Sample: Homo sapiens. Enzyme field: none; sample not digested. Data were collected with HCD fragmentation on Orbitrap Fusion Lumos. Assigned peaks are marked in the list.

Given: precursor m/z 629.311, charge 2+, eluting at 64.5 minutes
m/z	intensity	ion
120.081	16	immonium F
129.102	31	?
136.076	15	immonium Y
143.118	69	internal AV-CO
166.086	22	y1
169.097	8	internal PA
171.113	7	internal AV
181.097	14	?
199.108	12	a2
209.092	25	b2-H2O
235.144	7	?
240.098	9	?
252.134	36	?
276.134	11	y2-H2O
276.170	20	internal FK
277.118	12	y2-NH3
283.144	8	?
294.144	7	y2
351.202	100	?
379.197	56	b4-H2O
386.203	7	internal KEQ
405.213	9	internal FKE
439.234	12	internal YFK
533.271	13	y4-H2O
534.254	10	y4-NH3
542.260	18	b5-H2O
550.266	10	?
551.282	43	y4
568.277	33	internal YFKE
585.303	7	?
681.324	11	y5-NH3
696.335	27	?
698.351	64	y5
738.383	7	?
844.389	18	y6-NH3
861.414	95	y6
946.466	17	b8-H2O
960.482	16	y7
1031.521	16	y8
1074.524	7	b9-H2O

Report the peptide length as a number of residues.
Its length is 10 residues.

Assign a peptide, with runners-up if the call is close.
EPAVYFKEQF (confidence 99%)

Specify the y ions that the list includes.
y1, y2, y4, y5, y6, y7 and y8.